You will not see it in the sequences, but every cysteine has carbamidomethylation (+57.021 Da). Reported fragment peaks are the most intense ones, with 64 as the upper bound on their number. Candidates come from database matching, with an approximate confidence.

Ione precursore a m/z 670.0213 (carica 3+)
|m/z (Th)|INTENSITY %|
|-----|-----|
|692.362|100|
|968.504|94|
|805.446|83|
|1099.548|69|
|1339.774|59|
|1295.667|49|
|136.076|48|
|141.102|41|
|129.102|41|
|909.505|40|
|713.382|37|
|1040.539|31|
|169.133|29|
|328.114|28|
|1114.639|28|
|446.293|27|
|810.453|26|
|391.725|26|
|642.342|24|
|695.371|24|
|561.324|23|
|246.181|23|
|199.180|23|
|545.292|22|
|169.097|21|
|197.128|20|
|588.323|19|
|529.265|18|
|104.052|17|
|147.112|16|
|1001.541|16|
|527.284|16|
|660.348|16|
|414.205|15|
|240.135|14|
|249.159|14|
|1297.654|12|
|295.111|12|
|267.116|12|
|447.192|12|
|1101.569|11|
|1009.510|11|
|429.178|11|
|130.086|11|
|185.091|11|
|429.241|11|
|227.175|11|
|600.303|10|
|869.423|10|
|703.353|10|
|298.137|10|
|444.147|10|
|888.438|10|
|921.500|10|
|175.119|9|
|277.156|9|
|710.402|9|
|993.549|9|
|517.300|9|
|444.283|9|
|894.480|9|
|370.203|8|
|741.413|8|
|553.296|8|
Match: APSSEKLPVMYLMDSIVK
Confidence: 0.99
Runners-up: none close
PTMs: none; Error: -0.0 ppm; Bonds covered: 11 of 17; Measured neutral mass: 2007.042 Da; Residues whose order the peaks leave open: A1-P2, S3-K6, P8-V9, S15-I16
Identified fragments:
- y6+, 692.36
- y8+, 968.50
- y7+, 805.45
- y9+, 1099.55
- y11+, 1295.67
- Imm-Y, 136.08
- a2+, 141.10
- y1-H2O+, 129.10
- b9+, 909.51
- b7+, 713.38
- b10+, 1040.54
- internal-PV-CO, 169.13
- y4+, 446.29
- internal-PSSEKL, 642.34
- b7-H2O+, 695.37
- y5+, 561.32
- y2+, 246.18
- b2+, 169.10
- internal-PV, 197.13
- Imm-M, 104.05
- y1+, 147.11
- internal-YL-CO, 249.16
- internal-MY, 295.11
- internal-MY-CO, 267.12
- internal-LMDS, 447.19
- y1-NH3+, 130.09
- internal-PS, 185.09
- b6+, 600.30
- internal-YL, 277.16

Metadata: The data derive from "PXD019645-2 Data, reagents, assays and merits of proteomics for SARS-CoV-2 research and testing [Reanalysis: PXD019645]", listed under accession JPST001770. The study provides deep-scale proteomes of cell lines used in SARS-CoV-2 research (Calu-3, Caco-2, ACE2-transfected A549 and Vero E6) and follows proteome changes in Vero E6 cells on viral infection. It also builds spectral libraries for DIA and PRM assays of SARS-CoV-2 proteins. Enzyme: trypsin. Tandem mass spectra were obtained on Orbitrap Fusion Lumos.